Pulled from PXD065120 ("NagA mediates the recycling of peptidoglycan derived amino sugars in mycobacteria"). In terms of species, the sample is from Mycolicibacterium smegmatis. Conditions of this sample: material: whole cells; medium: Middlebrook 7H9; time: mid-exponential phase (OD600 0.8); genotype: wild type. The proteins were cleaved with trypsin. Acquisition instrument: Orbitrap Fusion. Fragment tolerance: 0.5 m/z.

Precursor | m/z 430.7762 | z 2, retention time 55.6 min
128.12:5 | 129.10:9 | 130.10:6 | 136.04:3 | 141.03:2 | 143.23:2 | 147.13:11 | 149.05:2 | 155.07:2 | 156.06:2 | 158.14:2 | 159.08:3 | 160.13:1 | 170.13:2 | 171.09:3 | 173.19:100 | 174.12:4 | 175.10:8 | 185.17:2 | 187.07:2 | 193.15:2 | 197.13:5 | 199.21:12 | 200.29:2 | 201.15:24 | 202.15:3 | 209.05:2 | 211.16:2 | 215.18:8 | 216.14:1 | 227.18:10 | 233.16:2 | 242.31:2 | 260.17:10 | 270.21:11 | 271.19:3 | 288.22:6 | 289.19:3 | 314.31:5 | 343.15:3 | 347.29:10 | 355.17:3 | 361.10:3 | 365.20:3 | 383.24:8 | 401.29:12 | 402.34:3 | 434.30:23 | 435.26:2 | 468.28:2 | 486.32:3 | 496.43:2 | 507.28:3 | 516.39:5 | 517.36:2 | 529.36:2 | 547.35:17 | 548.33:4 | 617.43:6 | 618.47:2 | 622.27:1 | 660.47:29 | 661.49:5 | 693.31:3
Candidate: SLLLSSLK
Match probability: 0.99
Close rivals: n/a
Modified residues: none; Elemental formula: C39H73N9O12; Taxon: Mycolicibacterium smegmatis; Order taken from the database: S1-L2
Annotation: 147.13 = y1; 260.17 = y2; 347.29 = y3; 434.30 = y4; 547.35 = y5; 660.47 = y6; 201.15 = b2; 314.31 = b3; 129.10 = y1-H2O; 242.31 = y2-H2O; 173.19 = a2; 486.32 = a5; 435.26 = y4 isotope; 548.33 = y5 isotope; 661.49 = y6 isotope